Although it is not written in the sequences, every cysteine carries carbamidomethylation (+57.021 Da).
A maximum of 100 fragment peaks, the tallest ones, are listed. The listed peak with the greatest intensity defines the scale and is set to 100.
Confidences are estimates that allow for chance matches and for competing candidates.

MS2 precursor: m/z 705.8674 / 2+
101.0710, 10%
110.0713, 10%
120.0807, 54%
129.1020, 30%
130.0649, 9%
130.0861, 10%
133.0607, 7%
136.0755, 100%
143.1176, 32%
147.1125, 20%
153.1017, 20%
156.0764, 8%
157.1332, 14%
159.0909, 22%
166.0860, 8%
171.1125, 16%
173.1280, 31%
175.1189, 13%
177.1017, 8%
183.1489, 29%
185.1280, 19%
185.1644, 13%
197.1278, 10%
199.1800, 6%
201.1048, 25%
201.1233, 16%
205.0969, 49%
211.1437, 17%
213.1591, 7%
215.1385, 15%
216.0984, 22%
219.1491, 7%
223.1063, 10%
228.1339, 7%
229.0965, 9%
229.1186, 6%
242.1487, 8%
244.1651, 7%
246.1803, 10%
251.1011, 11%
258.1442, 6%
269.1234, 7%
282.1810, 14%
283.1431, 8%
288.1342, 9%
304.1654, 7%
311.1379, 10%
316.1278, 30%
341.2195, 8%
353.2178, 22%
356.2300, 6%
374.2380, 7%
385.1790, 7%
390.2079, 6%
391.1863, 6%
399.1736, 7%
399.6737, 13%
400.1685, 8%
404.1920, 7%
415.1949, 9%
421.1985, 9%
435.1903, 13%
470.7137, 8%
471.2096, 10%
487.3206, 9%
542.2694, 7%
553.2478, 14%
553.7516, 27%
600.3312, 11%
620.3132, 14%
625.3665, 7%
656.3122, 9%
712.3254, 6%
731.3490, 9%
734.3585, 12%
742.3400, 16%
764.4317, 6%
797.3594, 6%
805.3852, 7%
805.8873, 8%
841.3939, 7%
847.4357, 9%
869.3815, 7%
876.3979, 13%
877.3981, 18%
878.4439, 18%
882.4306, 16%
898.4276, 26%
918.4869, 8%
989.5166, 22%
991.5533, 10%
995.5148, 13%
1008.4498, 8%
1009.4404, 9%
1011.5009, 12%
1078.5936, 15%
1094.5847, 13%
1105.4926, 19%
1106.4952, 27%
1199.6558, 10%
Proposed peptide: LASQLGVGFFDEK (probable, 90%)
Mods: none
Molecular formula: C65H99N15O20
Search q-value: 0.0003
Precursor neutral mass: 1409.720 Da
Cleavage: one end was not made by the enzyme
Residues the ladder does not order: L1-A2, S3-Q4, G6-V7, G8-F10, D11-E12
What each peak is: imm. Q 101.07; imm. F 120.08; y1-H2O 129.10; y1-NH3 130.09; y1 147.11; a2 157.13; b2 185.13; a3 244.17; y2-H2O 258.14; y3 391.19; y6 742.34; y8 898.43; y9 1011.50

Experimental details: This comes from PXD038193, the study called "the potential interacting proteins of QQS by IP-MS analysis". Species: Arabidopsis thaliana. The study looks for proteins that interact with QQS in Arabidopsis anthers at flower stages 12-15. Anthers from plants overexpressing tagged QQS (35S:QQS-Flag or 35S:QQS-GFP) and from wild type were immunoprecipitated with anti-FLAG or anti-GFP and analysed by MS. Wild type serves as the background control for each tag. Sample conditions: material: anthers; time: flower stage 12-15; genotype: wild type; extract: anti-FLAG immunoprecipitation. Proteins were proteolysed with trypsin. Run on LTQ, fragmented with HCD.